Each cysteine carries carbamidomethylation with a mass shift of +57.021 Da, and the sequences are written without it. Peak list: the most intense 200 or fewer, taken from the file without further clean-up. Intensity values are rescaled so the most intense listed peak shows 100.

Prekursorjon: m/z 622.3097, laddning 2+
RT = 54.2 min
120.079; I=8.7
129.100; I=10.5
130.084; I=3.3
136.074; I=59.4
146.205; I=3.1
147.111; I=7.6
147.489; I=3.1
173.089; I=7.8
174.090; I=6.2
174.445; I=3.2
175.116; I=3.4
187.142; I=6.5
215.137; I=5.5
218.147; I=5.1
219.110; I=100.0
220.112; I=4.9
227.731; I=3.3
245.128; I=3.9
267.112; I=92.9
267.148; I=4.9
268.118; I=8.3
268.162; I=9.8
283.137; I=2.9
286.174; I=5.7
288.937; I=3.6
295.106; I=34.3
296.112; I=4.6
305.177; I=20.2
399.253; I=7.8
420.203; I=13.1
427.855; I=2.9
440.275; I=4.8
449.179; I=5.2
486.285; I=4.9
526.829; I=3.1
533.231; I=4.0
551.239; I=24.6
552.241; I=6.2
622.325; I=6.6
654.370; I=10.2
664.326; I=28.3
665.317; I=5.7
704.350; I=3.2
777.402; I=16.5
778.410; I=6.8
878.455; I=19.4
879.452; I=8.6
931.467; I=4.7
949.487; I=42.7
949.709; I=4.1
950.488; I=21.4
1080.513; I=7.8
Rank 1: YMATIIMDSAK 99%
Modifications: none; Molecular formula: C54H90N12O17S2; Mass error: +4.8 ppm; Explained intensity: 72%; Bonds covered: 10 of 10; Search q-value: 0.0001; Order taken from the database: none
Ions assigned: 129.10 = y1-H2O, 130.08 = y1-NH3, 136.07 = imm(Y), 147.11 = y1, 173.09 = internal AT, 187.14 = internal TI-CO, 215.14 = internal TI, 218.15 = y2, 245.13 = internal IM, 267.11 = a2, 268.12 = a2 M+1, 268.16 = internal ATI-H2O, 286.17 = internal ATI, 295.11 = b2, 296.11 = b2 M+1, 305.18 = y3, 399.25 = internal ATII, 420.20 = y4, 449.18 = b4-H2O, 533.23 = y5-H2O, 551.24 = y5, 552.24 = y5 M+1, 664.33 = y6, 777.40 = y7, 778.41 = y7 M+1, 878.46 = y8, 879.45 = y8 M+1, 931.47 = y9-H2O, 949.49 = y9, 950.49 = y9 M+1, 1080.51 = y10

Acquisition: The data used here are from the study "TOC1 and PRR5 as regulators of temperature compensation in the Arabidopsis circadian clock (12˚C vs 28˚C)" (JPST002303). Organism: Arabidopsis thaliana. Digestion was done with trypsin. Instrument: Orbitrap Exploris 480 (fragmentation by HCD).